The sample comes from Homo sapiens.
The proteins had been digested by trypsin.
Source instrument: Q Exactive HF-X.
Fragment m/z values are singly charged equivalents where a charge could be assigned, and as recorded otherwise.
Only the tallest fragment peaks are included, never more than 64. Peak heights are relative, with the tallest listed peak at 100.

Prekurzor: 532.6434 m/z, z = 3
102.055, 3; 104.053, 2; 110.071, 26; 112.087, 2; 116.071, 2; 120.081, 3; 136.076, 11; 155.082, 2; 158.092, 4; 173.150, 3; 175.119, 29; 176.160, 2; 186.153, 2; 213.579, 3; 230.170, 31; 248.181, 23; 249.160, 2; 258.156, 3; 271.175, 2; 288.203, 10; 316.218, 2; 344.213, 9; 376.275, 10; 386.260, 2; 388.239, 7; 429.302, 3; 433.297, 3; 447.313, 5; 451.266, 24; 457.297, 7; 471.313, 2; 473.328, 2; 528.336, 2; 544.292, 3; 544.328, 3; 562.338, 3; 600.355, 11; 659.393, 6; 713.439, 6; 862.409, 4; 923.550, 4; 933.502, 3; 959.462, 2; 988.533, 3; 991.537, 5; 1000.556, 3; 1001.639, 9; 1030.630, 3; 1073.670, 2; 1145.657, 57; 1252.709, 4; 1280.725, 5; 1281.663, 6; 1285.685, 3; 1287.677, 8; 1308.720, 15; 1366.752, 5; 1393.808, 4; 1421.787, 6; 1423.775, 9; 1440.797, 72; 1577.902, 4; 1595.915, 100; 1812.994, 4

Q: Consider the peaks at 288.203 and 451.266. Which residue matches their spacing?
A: The spacing of 163.063 matches tyrosine (Y), whose residue mass is 163.063.

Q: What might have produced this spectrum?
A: {"[+229.1629]-NLSEK[+229.1629]DYIR": "very strong, 99%"}

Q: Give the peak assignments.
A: {"175.119": "y1+", "288.203": "y2+", "451.266": "y3+", "923.550": "y5+", "1252.709": "y8+", "344.213": "b1+", "457.297": "b2+", "544.328": "b3+", "1030.630": "b5+", "1145.657": "b6+", "1308.720": "b7+", "158.092": "y1-NH3+", "271.175": "y2-NH3+", "316.218": "a1+", "429.302": "a2+", "1280.725": "a7+", "1595.915": "parent+", "102.055": "imm E", "112.087": "imm R-NH3", "136.076": "imm Y", "230.170": "tag ion"}